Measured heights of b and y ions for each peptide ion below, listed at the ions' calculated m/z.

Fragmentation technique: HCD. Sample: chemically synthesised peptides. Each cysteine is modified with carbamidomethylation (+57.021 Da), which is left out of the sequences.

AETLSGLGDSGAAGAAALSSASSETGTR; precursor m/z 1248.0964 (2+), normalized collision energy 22
175.119 135 y1
201.087 24 b2
276.167 62 y2
302.135 101 b3
333.188 250 y3
415.219 61 b4
434.236 279 y4
502.251 102 b5
559.272 96 b6
563.278 152 y5
650.310 277 y6
672.356 346 b7
729.378 82 b8
737.342 489 y7
808.380 237 y8
826.398 47 y19(2+)
844.405 236 b9
895.412 460 y9
912.422 32 y21(2+)
931.437 174 b10
968.964 70 y22(2+)
982.444 999 y10
988.458 107 b11
997.475 273 y23(2+)
1040.991 286 y24(2+)
1059.495 282 b12
1095.528 490 y11
1097.533 154 y25(2+)
1130.532 332 b13
1148.057 141 y26(2+)
1166.565 538 y12
1187.554 87 b14
1212.578 21 y27(2+)
1237.602 527 y13
1258.591 238 b15
1308.639 153 y14
1329.628 244 b16
1365.661 617 y15
1400.665 204 b17
1436.698 406 y16
1507.735 115 y17
1513.749 249 b18
1564.756 180 y18
1600.781 87 b19
1651.788 189 y19
1687.813 25 b20
1758.850 34 b21
1766.815 52 y20
1823.837 252 y21
1845.882 30 b22
1993.942 47 y23

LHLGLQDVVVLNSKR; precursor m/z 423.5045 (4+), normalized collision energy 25
175.119 37 y1
239.485 1 y6(3+)
251.150 138 b2
252.648 17 y4(2+)
267.674 16 b5(2+)
272.508 30 y7(3+)
303.214 12 y2
305.531 25 y8(3+)
309.190 221 y5(2+)
331.703 75 b6(2+)
358.724 516 y6(2+)
364.234 96 b3
386.559 14 y10(3+)
389.216 112 b7(2+)
390.246 52 y3
408.259 999 y7(2+)
421.256 238 b4
438.751 13 b8(2+)
457.793 180 y8(2+)
504.289 267 y4
515.306 467 y9(2+)
526.642 2 y14(3+)
534.340 394 b5
579.336 26 y10(2+)
617.373 514 y5
662.398 68 b6
716.441 245 y6
777.425 304 b7
815.510 84 y7
876.494 32 b8
975.562 2 b9

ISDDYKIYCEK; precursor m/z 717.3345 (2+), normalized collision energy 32
147.113 172 y1
201.123 228 b2
276.155 144 y2
316.150 55 b3
420.718 57 y6(2+)
431.177 190 b4
436.186 355 y3
502.250 200 y7(2+)
559.763 170 y8(2+)
594.241 70 b5
599.249 683 y4
617.276 253 y9(2+)
660.792 999 y10(2+)
712.333 621 y5
722.336 174 b6
835.420 91 b7
840.428 368 y6
998.483 39 b8
1003.492 224 y7
1118.519 115 y8
1158.514 16 b9
1233.546 167 y9
1287.556 15 b10
1320.578 229 y10

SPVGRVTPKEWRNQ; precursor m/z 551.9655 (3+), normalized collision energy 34
147.076 151 y1
185.092 295 b2
249.145 29 b5(2+)
261.119 48 y2
284.160 33 b3
298.679 26 b6(2+)
349.203 139 b7(2+)
417.220 85 y3
430.722 26 y6(2+)
479.249 213 y7(2+)
497.283 81 b5
526.298 146 b10(2+)
529.773 26 y8(2+)
596.352 68 b6
603.300 659 y4
685.868 620 y11(2+)
697.389 417 b12(2+)
697.399 417 b7
732.342 833 y5
735.402 999 y12(2+)
754.410 80 b13(2+)
783.929 286 y13(2+)
860.437 199 y6
922.547 37 b9
957.490 245 y7
1058.538 18 y8
1157.606 29 y9

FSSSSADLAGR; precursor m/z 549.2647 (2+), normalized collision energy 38
175.119 158 y1
232.140 144 y2
235.108 248 b2
303.178 242 y3
416.262 923 y4
531.289 408 y5
602.326 420 y6
689.358 604 y7
776.390 546 y8
863.422 999 y9
950.454 600 y10

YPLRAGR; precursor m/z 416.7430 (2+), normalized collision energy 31
175.119 175 y1
230.143 44 y4(2+)
232.140 38 y2
261.123 133 b2
286.685 45 y5(2+)
303.178 232 y3
335.211 999 y6(2+)
374.207 19 b3
459.279 70 y4
572.363 84 y5
601.346 11 b5
658.367 109 b6
669.415 109 y6

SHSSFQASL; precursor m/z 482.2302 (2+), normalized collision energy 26
110.071 14 imm(H)
132.102 447 y1
219.134 949 y2
225.098 154 b2
273.619 17 b5(2+)
290.171 95 y3
312.130 53 b3
337.648 325 b6(2+)
373.167 285 b7(2+)
399.162 89 b4
416.683 136 b8(2+)
546.231 200 b5
674.289 643 b6
745.326 999 b7
832.358 306 b8

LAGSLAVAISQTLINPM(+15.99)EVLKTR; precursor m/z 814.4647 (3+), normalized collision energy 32
175.119 423 y1
185.128 912 b2
242.150 447 b3
329.182 350 b4
495.276 355 y8(2+)
823.451 624 y14(2+)
879.993 556 y15(2+)
915.511 999 y16(2+)
965.046 324 y17(2+)
989.545 745 y8
1000.564 396 y18(2+)
1103.588 947 y9
1216.672 447 y10

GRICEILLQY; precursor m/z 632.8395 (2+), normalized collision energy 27
182.081 195 y1
214.130 8 b2
308.647 8 b5(2+)
310.140 217 y2
365.189 88 b6(2+)
421.731 265 b7(2+)
423.224 49 y3
478.273 121 b8(2+)
487.245 16 b4
536.308 11 y4
542.303 38 b9(2+)
616.287 100 b5
729.371 376 b6
842.455 999 b7
938.465 10 y7
955.539 788 b8
1051.549 40 y8
1083.598 202 b9